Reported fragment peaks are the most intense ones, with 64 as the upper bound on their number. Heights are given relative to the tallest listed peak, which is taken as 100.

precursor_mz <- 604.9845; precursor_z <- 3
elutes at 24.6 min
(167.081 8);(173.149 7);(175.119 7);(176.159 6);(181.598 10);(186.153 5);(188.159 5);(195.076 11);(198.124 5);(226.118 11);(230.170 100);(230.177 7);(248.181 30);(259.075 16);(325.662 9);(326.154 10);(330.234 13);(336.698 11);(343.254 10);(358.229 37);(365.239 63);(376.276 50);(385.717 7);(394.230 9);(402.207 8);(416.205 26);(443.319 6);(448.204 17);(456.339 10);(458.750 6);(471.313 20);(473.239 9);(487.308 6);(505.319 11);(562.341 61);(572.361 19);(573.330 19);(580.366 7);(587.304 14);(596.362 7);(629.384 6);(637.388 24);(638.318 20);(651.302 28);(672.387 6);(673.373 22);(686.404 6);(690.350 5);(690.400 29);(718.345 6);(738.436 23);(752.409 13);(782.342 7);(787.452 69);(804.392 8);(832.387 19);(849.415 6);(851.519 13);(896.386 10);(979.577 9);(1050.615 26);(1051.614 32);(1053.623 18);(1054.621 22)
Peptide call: [+229.1629]-QM[+15.9949]YMNLPQGEK[+229.1629] [fair, 70%]; or [+229.1629]-QMYM[+15.9949]NLPQGEK[+229.1629] [speculative, 30%]
Annotated peaks for the leading candidate:
376.276	y(1)
505.319	y(2)
562.341	y(3)
690.400	y(4)
787.452	y(5)
394.230	y(5)++
358.229	b(1)
487.308	y(2)-H2O
672.387	y(4)-H2O
673.373	y(4)-NH3
336.698	y(4)-H2O++
385.717	y(5)-NH3++
651.302	b(3)-NH3
782.342	b(4)-NH3
849.415	b(5)-CH4SO
896.386	b(5)-NH3
330.234	a(1)
230.170	tag ion

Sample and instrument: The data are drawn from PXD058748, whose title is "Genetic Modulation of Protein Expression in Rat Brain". The sample derives from Rattus norvegicus. The sample: material: whole brain. Peptides were produced with trypsin as the protease. Precursors were fragmented using HCD; instrument: Orbitrap Fusion.